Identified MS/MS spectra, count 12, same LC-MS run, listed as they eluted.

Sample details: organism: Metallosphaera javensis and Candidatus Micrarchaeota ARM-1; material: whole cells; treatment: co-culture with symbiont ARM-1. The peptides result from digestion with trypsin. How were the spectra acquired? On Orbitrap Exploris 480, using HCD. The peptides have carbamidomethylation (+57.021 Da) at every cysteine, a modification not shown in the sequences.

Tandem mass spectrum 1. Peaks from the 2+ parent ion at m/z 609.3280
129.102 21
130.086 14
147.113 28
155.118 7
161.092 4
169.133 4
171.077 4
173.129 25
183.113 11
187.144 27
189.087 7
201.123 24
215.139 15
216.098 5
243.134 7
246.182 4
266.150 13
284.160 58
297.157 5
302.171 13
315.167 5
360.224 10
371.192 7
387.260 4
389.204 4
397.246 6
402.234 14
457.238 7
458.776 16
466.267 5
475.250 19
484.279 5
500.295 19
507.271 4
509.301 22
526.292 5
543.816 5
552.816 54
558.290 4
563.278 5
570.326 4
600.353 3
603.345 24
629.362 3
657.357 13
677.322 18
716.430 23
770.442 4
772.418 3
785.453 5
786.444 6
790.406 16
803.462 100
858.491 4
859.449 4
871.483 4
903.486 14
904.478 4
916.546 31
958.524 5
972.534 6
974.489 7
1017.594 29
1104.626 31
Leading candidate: VSQLINSATER (prob. 0.90)
Elemental formula: C50H88N16O19
Calculated monoisotopic mass: 1216.6412 Da
Explained intensity: 7%
Bonds covered: 4 of 10
Fragment matches:
  297.157 b3-H2O
  315.167 b3
  507.271 y9-H2O 2+
  563.278 y5
  677.322 y6
  790.406 y7
  903.486 y8

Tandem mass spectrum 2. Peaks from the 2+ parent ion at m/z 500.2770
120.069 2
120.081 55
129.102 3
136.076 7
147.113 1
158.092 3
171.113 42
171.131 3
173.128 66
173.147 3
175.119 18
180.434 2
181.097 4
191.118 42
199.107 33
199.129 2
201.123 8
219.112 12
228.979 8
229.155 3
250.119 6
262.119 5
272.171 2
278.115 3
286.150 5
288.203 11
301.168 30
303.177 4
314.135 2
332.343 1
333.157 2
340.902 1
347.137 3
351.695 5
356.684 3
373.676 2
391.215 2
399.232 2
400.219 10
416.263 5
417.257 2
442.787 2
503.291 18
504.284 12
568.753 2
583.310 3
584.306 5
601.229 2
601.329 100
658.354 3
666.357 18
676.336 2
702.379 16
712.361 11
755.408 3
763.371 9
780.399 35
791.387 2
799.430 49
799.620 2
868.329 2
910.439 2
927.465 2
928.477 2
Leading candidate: SLPTPSEIR (prob. 0.99)
Elemental formula: C43H74N12O15
Calculated monoisotopic mass: 998.5397 Da
Explained intensity: 60%
Bonds covered: 7 of 8
Fragment matches:
  158.092 y1-NH3
  171.113 int(PT-CO)
  173.128 a2
  175.119 y1
  181.097 int(PT-H2O)
  199.107 int(PT)
  201.123 b2
  288.203 y2
  301.168 y5 2+
  314.135 int(PSE)
  351.695 y6 2+
  391.215 y7-H2O 2+
  400.219 y7 2+
  504.284 y4
  583.310 b6
  584.306 y5-NH3
  601.329 y5
  702.379 y6
  712.361 b7
  799.430 y7
Likely co-fragmented peptide: AFNYSLQR (2+), giving b2 219.112, y2 303.177, b3 333.157, y3 416.263, y4 503.291, y5 666.357, y6 780.399, y7 927.465

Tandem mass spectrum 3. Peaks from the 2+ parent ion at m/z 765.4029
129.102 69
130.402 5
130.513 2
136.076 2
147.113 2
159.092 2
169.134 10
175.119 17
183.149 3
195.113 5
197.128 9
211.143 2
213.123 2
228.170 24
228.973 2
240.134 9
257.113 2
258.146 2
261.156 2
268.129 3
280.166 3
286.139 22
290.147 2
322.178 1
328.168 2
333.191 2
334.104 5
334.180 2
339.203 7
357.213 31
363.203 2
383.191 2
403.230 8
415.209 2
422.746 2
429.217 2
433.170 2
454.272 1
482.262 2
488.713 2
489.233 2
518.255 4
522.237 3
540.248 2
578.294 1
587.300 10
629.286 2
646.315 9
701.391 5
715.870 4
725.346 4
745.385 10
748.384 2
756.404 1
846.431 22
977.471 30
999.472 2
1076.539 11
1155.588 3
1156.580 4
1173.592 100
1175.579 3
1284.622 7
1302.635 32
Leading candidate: VKEPVMTVQDLDR (prob. 0.99)
Elemental formula: C65H112N18O22S
Calculated monoisotopic mass: 1528.7919 Da
Explained intensity: 68%
Bonds covered: 12 of 12
Fragment matches:
  169.134 int(PV-CO)
  175.119 y1
  197.128 int(PV)
  211.143 b2-NH3
  228.170 b2
  240.134 int(KE-H2O)
  258.146 int(KE)
  290.147 y2
  328.168 int(PVM)
  334.180 b6-NH3 2+
  339.203 b3-H2O
  357.213 b3
  403.230 y3
  415.209 y7-NH3 2+
  429.217 int(PVMT)
  518.255 y4
  578.294 y10-H2O 2+
  587.300 y10 2+
  629.286 y5-NH3
  646.315 y5
  715.870 y12 2+
  745.385 y6
  756.404 p-H2O 2+
  846.431 y7
  977.471 y8
  1076.539 y9
  1155.588 y10-H2O
  1173.592 y10
  1284.622 y11-H2O
  1302.635 y11

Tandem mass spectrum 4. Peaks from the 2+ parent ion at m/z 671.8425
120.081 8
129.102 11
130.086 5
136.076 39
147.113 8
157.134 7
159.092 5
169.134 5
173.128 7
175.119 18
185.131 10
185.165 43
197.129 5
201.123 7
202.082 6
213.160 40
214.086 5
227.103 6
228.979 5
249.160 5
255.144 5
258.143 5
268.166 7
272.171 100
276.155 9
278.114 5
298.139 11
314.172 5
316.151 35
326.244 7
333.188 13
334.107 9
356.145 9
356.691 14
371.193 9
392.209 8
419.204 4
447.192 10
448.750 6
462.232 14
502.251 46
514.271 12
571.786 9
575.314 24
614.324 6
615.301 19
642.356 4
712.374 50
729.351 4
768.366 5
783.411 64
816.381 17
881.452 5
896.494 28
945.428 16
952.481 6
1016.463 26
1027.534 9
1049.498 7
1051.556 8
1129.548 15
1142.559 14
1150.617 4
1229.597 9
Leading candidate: LSDMLAHLESAR (prob. 0.99)
Elemental formula: C56H95N17O19S
Calculated monoisotopic mass: 1341.6711 Da
Explained intensity: 43%
Bonds covered: 10 of 11
Fragment matches:
  173.128 a2
  175.119 y1
  201.123 b2
  298.139 b3-H2O
  316.151 b3
  333.188 y3
  334.107 int(SDM)
  356.691 y6 2+
  392.209 y7 2+
  447.192 b4
  448.750 y8 2+
  462.232 y4
  514.271 y9 2+
  571.786 y10 2+
  575.314 y5
  615.301 y11 2+
  712.374 y6
  768.366 b7
  783.411 y7
  881.452 b8
  896.494 y8
  1027.534 y9
  1142.559 y10
  1229.597 y11

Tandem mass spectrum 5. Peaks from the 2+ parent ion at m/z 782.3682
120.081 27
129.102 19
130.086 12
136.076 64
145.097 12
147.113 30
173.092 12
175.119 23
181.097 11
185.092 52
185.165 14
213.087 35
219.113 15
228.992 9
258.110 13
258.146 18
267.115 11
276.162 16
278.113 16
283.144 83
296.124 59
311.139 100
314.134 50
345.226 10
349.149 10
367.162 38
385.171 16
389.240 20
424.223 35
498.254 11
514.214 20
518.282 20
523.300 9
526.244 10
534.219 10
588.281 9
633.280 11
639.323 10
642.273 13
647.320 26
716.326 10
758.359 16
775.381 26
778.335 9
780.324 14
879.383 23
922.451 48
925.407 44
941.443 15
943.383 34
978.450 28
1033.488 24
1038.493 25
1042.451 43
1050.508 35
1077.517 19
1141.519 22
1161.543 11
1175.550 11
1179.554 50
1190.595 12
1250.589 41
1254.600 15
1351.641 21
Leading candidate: VGMTHIFMIDEDR (prob. 0.90)
Elemental formula: C67H106N18O21S2
Calculated monoisotopic mass: 1562.7221 Da
Explained intensity: 13%
Bonds covered: 6 of 12
Fragment matches:
  120.081 immonium F
  129.102 a2
  175.119 y1
  526.244 b5
  534.219 y4
  588.281 y9 2+
  639.323 b6
  778.335 y6
  925.407 y7
  1038.493 y8
  1175.550 y9

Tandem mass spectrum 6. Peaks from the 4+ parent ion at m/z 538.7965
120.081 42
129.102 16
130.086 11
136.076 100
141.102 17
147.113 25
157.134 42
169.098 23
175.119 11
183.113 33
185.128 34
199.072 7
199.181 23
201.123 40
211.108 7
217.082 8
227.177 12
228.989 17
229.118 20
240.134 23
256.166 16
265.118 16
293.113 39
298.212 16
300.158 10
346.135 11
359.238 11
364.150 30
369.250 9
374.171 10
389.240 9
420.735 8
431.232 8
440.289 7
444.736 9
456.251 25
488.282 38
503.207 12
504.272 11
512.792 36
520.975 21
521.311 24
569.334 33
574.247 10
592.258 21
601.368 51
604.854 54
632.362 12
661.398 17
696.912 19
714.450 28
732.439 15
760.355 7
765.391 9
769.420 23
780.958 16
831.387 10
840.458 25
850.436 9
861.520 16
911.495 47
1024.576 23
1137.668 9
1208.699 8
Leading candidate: EVYEAPAALALIAAHKDLEK (prob. 0.99)
Elemental formula: C98H158N24O30
Calculated monoisotopic mass: 2151.1576 Da
Explained intensity: 75%
Bonds covered: 15 of 19
Fragment matches:
  129.102 y1-H2O
  130.086 y1-NH3
  136.076 immonium Y
  141.102 int(AP-CO)
  147.113 y1
  157.134 int(AL-CO)
  169.098 int(AP)
  185.128 int(AL)
  199.181 int(LI-CO)
  201.123 a2
  211.108 b2-H2O
  227.177 int(LI)
  229.118 b2
  240.134 int(APA)
  256.166 int(AAL)
  265.118 int(YE-CO)
  293.113 int(YE)
  298.212 int(LAL)
  364.150 int(YEA)
  369.250 int(ALAL)
  374.171 b3-H2O
  389.240 y3
  420.735 y7 2+
  456.251 y8 2+
  504.272 y4
  512.792 y9 2+
  520.975 y15 3+
  521.311 y15 3+ 13C
  569.334 y10 2+
  574.247 b5-H2O
  592.258 b5
  604.854 y11 2+
  632.362 y5
  661.398 y12 2+
  696.912 y13 2+
  732.439 y14 2+
  760.355 b7
  769.420 y6
  780.958 y15 2+
  831.387 b8
  840.458 y7
  911.495 y8
  1024.576 y9
  1137.668 y10
  1208.699 y11

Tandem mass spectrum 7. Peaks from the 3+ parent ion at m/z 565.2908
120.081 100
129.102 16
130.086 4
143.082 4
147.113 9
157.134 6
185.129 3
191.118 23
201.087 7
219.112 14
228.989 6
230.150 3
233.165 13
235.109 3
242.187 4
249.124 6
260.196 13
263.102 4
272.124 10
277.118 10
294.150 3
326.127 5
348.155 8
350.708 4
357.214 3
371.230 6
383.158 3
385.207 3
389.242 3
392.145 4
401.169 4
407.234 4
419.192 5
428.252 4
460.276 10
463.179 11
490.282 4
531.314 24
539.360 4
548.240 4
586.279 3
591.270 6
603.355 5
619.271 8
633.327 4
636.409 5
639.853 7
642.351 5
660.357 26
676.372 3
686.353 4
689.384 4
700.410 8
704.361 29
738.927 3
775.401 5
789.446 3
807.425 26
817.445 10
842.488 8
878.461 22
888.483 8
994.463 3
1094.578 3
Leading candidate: FLGMHFFNPPVLM[Oxidation]K (prob. 0.90)
Elemental formula: C82H120N18O17S2
Calculated monoisotopic mass: 1692.8520 Da
Explained intensity: 34%
Bonds covered: 6 of 13
Fragment matches:
  120.081 immonium F
  129.102 y1-H2O
  130.086 y1-NH3
  147.113 y1
  230.150 y2-CH4SO
  233.165 a2
  277.118 y2-NH3
  294.150 y2
  326.127 int(GMH)
  350.708 y6 2+
  407.234 y3
  539.360 y5-CH4SO
  586.279 b5
  603.355 y5
  636.409 y6-CH4SO
  700.410 y6
  994.463 b8
Likely co-fragmented peptide: LKDFEAIAFEAAELK (3+), giving b2 242.187, y2 260.196, b3 357.214, y3 389.242, y4 460.276, y5 531.314, b5 633.327, y6 660.357, b6 704.361, y7 807.425, b7 817.445, y8 878.461, b8 888.483

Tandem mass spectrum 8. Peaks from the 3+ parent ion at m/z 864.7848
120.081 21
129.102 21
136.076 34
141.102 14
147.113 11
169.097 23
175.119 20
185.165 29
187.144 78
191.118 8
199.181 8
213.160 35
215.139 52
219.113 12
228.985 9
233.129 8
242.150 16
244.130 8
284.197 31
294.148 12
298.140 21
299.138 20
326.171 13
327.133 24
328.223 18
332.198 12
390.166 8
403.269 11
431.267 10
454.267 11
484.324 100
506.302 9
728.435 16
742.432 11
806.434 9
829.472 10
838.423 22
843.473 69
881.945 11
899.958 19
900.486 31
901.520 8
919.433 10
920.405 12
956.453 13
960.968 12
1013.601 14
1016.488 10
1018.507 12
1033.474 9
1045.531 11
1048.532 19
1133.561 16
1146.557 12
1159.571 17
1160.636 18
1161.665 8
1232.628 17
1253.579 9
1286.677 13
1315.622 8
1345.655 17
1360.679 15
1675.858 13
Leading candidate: LVAFLQGTSPYESSADAIHVLVM[Oxidation]K (prob. 0.90)
Elemental formula: C117H186N28O36S
Calculated monoisotopic mass: 2591.3305 Da
Explained intensity: 31%
Bonds covered: 11 of 23
Fragment matches:
  120.081 immonium F
  129.102 y1-H2O
  136.076 immonium Y
  147.113 y1
  185.165 a2
  213.160 b2
  284.197 b3
  294.148 y2
  332.198 int(AFL)
  390.166 int(PYE)
  403.269 a4
  431.267 b4
  506.302 y4
  742.432 y6
  838.423 y15 2+
  881.945 y16 2+
  900.486 b9-NH3
  960.968 y18 2+
  1016.488 y19-NH3 2+
  1146.557 y21-NH3 2+
  1286.677 y12
  1675.858 y15

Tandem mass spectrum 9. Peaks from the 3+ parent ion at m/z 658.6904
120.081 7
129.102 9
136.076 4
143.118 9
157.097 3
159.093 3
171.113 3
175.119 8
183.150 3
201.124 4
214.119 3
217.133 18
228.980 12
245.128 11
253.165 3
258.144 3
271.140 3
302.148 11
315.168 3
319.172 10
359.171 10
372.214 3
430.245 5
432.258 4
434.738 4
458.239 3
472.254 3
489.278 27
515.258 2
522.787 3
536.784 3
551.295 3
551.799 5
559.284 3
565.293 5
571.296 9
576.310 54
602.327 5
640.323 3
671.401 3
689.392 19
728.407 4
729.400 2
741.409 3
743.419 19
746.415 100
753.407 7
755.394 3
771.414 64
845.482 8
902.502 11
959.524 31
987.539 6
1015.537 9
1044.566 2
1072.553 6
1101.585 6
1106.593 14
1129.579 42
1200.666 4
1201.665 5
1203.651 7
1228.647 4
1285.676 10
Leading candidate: LRWDSLPFGGVGLSGIGSR (prob. 0.99)
Elemental formula: C89H140N26O25
Calculated monoisotopic mass: 1973.0483 Da
Explained intensity: 89%
Bonds covered: 13 of 18
Fragment matches:
  120.081 immonium F
  129.102 int(GV-CO)
  143.118 int(GL-CO)
  157.097 int(GV)
  159.093 immonium W
  171.113 int(GL)
  175.119 y1
  201.124 int(SL)
  214.119 int(GGV)
  245.128 y2-NH3
  253.165 b2-NH3
  258.144 int(GLS)
  271.140 int(GGVG)
  302.148 y3-NH3
  315.168 int(GLSG)
  319.172 y3
  359.171 int(PFGG)
  432.258 y4
  434.738 b7 2+
  458.239 int(PFGGV)
  472.254 y5-NH3
  489.278 y5
  515.258 int(PFGGVG)
  536.784 b9 2+
  559.284 y6-NH3
  565.293 b10 2+
  571.296 b4
  576.310 y6
  602.327 y13 2+
  640.323 b5-H2O
  689.392 y7
  728.407 y8-H2O
  743.419 a6
  746.415 y8
  753.407 b6-H2O
  771.414 b6
  845.482 y9
  902.502 y10
  959.524 y11
  987.539 a8
  1015.537 b8
  1044.566 a9
  1072.553 b9
  1101.585 a10
  1106.593 y12
  1129.579 b10
  1203.651 y13
  1228.647 b11
  1285.676 b12

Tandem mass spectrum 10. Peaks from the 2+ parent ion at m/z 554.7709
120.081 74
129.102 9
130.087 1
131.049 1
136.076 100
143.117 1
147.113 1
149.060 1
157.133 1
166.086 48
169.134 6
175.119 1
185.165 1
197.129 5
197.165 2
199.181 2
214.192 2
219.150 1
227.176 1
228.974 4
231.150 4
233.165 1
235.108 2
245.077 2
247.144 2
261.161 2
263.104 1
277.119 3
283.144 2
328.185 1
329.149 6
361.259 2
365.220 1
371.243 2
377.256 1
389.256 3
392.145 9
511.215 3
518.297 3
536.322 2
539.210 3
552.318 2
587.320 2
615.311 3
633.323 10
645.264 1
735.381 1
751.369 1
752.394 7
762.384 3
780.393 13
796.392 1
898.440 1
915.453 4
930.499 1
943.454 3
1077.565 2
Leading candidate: KLFEDFYF (prob. 0.98)
Elemental formula: C57H73N9O14
Calculated monoisotopic mass: 1107.5277 Da
Explained intensity: 81%
Bonds covered: 5 of 7
Fragment matches:
  120.081 immonium F
  136.076 immonium Y
  166.086 y1
  214.192 a2
  233.165 int(LF-CO)
  235.108 int(DF-CO)
  245.077 int(ED)
  261.161 int(LF)
  263.104 int(DF)
  277.119 int(FE)
  329.149 y2
  361.259 a3
  371.243 b3-H2O
  389.256 b3
  392.145 int(FED)
  518.297 b4
  539.210 int(FEDF)
  615.311 b5-H2O
  633.323 b5
  752.394 a6
  762.384 b6-H2O
  780.393 b6
  943.454 b7

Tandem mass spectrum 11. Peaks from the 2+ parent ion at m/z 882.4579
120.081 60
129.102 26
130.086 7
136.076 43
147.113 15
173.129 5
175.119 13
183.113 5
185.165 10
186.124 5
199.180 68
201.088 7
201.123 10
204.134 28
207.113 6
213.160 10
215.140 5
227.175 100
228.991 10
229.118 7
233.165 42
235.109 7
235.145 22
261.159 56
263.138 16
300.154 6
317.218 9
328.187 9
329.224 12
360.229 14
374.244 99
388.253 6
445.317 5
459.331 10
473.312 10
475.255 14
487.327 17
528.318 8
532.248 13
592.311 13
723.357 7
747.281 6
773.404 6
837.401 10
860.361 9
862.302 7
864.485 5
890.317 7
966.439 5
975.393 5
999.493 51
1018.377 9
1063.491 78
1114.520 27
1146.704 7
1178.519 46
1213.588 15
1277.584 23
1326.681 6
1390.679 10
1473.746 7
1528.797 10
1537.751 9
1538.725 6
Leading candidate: IIFLVDPENMGM[Oxidation]AIGK (prob. 0.98)
Elemental formula: C79H130N18O23S2
Calculated monoisotopic mass: 1762.8998 Da
Explained intensity: 79%
Bonds covered: 13 of 15
Fragment matches:
  120.081 immonium F
  129.102 y1-H2O
  130.086 y1-NH3
  147.113 y1
  185.165 int(LV-CO)
  186.124 y2-H2O
  199.180 a2
  204.134 y2
  213.160 int(LV)
  227.175 b2
  233.165 int(IF-CO)
  261.159 int(IF)
  317.218 y3
  328.187 int(LVD)
  360.229 int(FLV)
  374.244 b3
  388.253 y4
  459.331 a4
  473.312 int(IFLV)
  475.255 int(FLVD)
  487.327 b4
  528.318 y6-CH4SO
  532.248 y10 2+
  592.311 y6
  723.357 y7
  837.401 y8
  966.439 y9
  999.493 y10-CH4SO
  1063.491 y10
  1114.520 y11-CH4SO
  1178.519 y11
  1213.588 y12-CH4SO
  1277.584 y12
  1326.681 y13-CH4SO
  1390.679 y13
  1473.746 y14-CH4SO
  1537.751 y14

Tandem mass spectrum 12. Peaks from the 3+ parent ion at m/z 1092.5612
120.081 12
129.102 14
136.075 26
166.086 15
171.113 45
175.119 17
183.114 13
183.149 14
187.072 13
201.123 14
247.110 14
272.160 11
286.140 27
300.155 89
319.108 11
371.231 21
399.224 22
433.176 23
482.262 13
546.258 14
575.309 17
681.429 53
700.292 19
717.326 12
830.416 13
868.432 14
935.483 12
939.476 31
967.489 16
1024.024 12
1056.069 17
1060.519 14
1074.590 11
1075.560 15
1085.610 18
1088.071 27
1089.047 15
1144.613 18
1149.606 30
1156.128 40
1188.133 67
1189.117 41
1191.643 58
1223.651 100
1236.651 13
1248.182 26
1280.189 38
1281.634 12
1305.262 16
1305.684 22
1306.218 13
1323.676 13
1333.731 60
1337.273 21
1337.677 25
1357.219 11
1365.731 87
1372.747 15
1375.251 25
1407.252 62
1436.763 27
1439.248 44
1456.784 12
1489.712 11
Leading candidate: IGEVM[Oxidation]GNLASIQLRPEDLSSPIAFQM[Oxidation]AISR (prob. 0.99)
Elemental formula: C141H235N39O46S2
Calculated monoisotopic mass: 3274.6690 Da
Explained intensity: 70%
Bonds covered: 18 of 29
Fragment matches:
  120.081 immonium F
  171.113 b2
  175.119 y1
  183.114 int(SI-H2O)
  187.072 int(GE)
  201.123 int(SI)
  247.110 int(VM[Oxidation])
  272.160 a3
  286.140 int(GEV)
  300.155 b3
  319.108 int(M[Oxidation]GN)
  371.231 a4
  399.224 b4
  433.176 int(GEVM[Oxidation])
  482.262 b5-CH4SO
  546.258 b5
  575.309 y10 2+
  700.292 b7-NH3
  717.326 b7
  830.416 b8
  868.432 y7
  939.476 y8
  967.489 y17 2+
  1024.024 y18 2+
  1056.069 y19-CH4SO 2+
  1085.610 y10-CH4SO
  1088.071 y19 2+
  1144.613 y20 2+
  1149.606 y10
  1156.128 y21-CH4SO 2+
  1188.133 y21 2+
  1191.643 y22-CH4SO 2+
  1223.651 y22 2+
  1236.651 y11
  1248.182 y23-CH4SO 2+
  1280.189 y23 2+
  1305.684 y12-H2O
  1323.676 y12
  1357.219 y25-NH3 2+
  1365.731 y25 2+
  1436.763 y13
  1439.248 y26 2+